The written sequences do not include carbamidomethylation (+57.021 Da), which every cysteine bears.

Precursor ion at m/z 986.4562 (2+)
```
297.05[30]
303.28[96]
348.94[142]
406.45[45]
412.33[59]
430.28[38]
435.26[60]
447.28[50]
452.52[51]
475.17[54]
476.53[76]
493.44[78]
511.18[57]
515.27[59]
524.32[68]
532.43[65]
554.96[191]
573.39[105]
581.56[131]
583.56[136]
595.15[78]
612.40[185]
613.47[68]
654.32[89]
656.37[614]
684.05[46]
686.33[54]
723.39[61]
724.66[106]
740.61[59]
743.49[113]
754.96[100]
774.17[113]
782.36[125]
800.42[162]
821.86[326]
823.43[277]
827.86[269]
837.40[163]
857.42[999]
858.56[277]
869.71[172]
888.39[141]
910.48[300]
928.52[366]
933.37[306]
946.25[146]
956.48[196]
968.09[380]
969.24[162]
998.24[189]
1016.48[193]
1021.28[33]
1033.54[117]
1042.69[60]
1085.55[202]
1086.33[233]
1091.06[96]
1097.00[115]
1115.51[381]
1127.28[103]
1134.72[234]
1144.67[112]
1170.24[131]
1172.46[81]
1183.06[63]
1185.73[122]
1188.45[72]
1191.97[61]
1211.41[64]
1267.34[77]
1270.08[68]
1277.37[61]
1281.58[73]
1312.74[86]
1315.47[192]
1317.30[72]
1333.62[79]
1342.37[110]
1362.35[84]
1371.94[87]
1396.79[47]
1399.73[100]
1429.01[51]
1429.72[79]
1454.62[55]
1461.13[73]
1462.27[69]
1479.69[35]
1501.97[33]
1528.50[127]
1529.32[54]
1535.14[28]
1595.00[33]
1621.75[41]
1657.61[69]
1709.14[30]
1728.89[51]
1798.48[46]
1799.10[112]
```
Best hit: SQDLESVQEVGGSYW[Trp->Kynurenin]QR (probable)
Modifications: oxidation to kynurenine on W15
Elemental formula: C83H126N24O32
Explained intensity: 32%
Cleavages seen: 11 of 16
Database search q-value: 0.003
From protein: HEAT repeat-containing protein 1 (HEATR1, Q9H583)
Location: 1190-1206
Organism: Homo sapiens
Measured neutral mass: 1970.898 Da
Order not shown by the fragments: S1-D3, L4-E5, V7-Q8, Q16-R17
Peaks accounted for:
y2: 303.28
y4: 656.37
y5: 743.49
y6: 800.42
y7: 857.42
y8: 956.48
y9: 1085.55
y11: 1312.74
y12: 1399.73
y14^2: 821.86
b5: 573.39
b9: 1016.48
b10: 1115.51
b11: 1172.46
b14: 1479.69
y6-18: 782.36
y7 M+1: 858.56

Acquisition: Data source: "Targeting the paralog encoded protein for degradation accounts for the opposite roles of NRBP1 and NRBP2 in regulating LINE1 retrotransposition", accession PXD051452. The material is from Homo sapiens. Recorded for this sample: strain: MCF-7; material: cells; extract: immunoprecipitate, in-gel trypsin digest. Cleaved with trypsin. Fragments were measured at unit resolution, so match them within 0.5 m/z.